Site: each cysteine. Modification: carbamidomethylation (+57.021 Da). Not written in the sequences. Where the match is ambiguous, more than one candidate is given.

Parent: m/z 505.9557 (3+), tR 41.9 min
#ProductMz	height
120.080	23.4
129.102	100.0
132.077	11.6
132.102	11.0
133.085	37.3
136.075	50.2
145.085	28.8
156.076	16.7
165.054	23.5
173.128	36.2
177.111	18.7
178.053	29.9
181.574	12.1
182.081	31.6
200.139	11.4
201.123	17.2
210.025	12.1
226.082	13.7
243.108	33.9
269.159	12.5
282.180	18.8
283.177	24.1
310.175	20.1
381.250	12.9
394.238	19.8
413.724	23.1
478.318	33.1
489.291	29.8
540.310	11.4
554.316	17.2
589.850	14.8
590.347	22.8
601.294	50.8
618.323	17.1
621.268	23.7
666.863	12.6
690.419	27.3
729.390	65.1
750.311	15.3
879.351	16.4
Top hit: SIREDKPPLAVKY
Confidence in the match: 99%
Modified residues: none
Theoretical neutral mass: 1514.8457 Da
Share of listed intensity explained: 39%
Bonds covered: 7 of 12
From protein: Plexin-D1 (PLXND1, Q9Y4D7)
Location: 1727-1739
Taxon: Homo sapiens
Observed mass: 1514.845 Da
Order not shown by the fragments: S1-I2, R3-D5, P8-A10
Annotated peaks: 136.075 Imm-Y | 173.128 a2 | 182.081 y1 | 201.123 b2 | 282.180 PLA internal | 310.175 y2 | 381.250 PLAV internal | 394.238 y7^2 | 413.724 b7^2 | 554.316 b10^2 | 601.294 b5 | 690.419 y6 | 729.390 b6

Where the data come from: Organism(s): Homo sapiens. Proteolytic enzyme: chymotrypsin. The fragmentation method was HCD, and the measurements were made on Orbitrap Eclipse.